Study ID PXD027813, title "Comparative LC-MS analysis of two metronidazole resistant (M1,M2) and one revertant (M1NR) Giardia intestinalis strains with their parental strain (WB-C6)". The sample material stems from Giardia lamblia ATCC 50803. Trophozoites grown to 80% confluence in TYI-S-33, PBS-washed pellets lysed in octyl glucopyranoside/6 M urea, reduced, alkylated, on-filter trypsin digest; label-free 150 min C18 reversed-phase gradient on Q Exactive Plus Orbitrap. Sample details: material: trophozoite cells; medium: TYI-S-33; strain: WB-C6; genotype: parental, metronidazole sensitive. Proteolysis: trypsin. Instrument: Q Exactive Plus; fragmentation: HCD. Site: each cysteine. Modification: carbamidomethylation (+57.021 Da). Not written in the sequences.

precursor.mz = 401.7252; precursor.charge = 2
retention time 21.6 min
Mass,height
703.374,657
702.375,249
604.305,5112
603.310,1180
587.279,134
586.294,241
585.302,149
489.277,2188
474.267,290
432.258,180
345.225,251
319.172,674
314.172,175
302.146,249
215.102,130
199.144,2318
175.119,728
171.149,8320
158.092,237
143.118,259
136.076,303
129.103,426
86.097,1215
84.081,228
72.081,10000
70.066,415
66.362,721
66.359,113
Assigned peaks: y1 = 175.119 | y3 = 319.172 | y4 = 432.258 | y5 = 489.277 | y6 = 604.305 | y7 = 703.374 | b2 = 199.144 | b3 = 314.172 | y1-NH3 = 158.092 | y3-NH3 = 302.146 | y6-H2O = 586.294 | y6-NH3 = 587.279 | a2 = 171.149 | internal VD = 215.102 | immonium V = 72.081 | immonium L/I = 86.097
Best hit: VVDGIGSR, secure
Mods: none | Calculated mass: 801.4345 Da | Precursor error: +1.7 ppm | Bond coverage: 6 of 7 | From protein: RNA helicase (GL50803_0010255, A8B6X3) | Organism: Giardia intestinalis | Precursor neutral mass: 801.436 Da